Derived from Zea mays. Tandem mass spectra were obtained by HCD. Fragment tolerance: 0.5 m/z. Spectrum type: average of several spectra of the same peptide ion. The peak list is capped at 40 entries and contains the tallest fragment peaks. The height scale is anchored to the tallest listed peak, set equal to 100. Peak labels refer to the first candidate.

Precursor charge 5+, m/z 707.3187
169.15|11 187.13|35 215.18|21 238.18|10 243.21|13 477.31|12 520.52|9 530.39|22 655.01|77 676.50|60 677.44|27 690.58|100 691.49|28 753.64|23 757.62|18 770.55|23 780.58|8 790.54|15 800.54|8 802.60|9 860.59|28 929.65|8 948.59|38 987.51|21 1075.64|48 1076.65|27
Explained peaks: 676.50 y5, 860.59 y7 +AI, 1075.64 y9 +QS, 187.13 b2 +AD, 987.51 b8, 655.01 b11(2+) +SSM(ox), 690.58 b12(2+) +A, 770.55 b13(2+) +C(cam), 929.65 y8-18, 169.15 b2-18, 530.39 a5, 677.44 y5 M+1, 1076.65 y9 M+1
Matches:
1. ADSFHHEYSSM(ox)AC(cam)TIEFVDDVQSAINHIHR - 90%
Chemical formula: C151H222N44O51S2
Calculated monoisotopic mass: 3531.5572 Da
Explained intensity: 70%
Bond coverage: 8 of 29
Order taken from the database: A1-D2, S3-Y8, S9-M11, T14-V21, Q22-S23, A24-I25, N26-R30